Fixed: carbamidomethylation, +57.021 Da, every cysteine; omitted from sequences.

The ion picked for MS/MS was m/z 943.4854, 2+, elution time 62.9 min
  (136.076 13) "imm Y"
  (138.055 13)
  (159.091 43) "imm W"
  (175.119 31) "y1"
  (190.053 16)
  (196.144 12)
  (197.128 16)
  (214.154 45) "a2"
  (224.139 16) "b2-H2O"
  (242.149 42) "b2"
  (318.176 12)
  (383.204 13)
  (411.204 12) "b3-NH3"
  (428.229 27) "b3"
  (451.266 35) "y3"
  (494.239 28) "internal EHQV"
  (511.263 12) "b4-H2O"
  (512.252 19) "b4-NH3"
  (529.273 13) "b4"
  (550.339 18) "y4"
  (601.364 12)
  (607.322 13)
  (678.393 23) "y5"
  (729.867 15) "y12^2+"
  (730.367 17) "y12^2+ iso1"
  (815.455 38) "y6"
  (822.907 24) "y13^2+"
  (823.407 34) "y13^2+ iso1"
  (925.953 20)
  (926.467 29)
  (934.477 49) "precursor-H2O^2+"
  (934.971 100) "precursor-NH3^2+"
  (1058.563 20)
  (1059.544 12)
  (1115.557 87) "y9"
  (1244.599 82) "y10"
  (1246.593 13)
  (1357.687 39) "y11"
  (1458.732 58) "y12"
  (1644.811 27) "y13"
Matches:
1) QLWTLEGNEHQVYLR 99%
Mods: none | Elemental formula: C85H128N24O25 | Error: +4.2 ppm | Cleavages seen: 10 of 14 | Species: Nasonia vitripennis | Order not fixed by the main ion series: Q1-L2, G7-E9, Y13-L14

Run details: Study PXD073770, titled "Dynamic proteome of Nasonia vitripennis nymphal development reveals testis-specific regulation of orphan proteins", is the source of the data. The sample was taken from Nasonia vitripennis. Enzymatic digestion was performed using trypsin. What were the spectra measured on? Q Exactive HF.